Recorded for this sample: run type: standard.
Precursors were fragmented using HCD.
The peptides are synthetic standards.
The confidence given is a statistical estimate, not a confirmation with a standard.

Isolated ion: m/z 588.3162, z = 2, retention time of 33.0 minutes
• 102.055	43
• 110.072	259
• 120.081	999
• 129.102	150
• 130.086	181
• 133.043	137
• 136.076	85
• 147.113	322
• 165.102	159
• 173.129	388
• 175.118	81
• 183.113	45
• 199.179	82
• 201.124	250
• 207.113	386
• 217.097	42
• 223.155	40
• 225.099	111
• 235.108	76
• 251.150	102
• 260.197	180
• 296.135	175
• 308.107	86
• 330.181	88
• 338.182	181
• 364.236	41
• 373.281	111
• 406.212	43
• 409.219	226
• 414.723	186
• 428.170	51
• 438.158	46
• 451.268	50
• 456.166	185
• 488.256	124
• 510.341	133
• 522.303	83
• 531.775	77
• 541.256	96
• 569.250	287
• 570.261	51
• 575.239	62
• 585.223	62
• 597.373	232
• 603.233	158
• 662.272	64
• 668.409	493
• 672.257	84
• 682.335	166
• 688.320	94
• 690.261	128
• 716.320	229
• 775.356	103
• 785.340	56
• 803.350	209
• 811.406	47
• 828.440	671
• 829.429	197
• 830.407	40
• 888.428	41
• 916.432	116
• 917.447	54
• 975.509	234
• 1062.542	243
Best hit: LSFC[+57.0215]ASHIIK (confidence 99%)
Formula: C53H86N14O14S; Calculated monoisotopic mass: 1174.6169 Da; Mass error: +0.8 ppm; Order taken from the database: none
Fragment ions: [(110.072, "imm. H"), (120.081, "imm. F"), (129.102, "y1-H2O"), (130.086, "y1-NH3"), (133.043, "imm. C(cam)"), (147.113, "y1"), (173.129, "a2"), (183.113, "b2-H2O"), (201.124, "b2"), (207.113, "int SF-CO"), (217.097, "int SF-H2O"), (223.155, "int HI-CO"), (225.099, "int SH"), (235.108, "int SF"), (251.150, "int HI"), (260.197, "y2"), (296.135, "int ASH"), (308.107, "int FC[+57.0215]"), (330.181, "b3-H2O"), (338.182, "int SHI"), (364.236, "int HII"), (373.281, "y3"), (406.212, "y7-NH3²⁺"), (409.219, "int ASHI"), (414.723, "y7²⁺"), (451.268, "int SHII"), (456.166, "int C[+57.0215]ASH"), (488.256, "y8²⁺"), (510.341, "y4"), (531.775, "y9²⁺"), (597.373, "y5"), (668.409, "y6"), (775.356, "a7"), (785.340, "b7-H2O"), (803.350, "b7"), (811.406, "y7-NH3"), (828.440, "y7"), (916.432, "b8"), (975.509, "y8"), (1062.542, "y9")]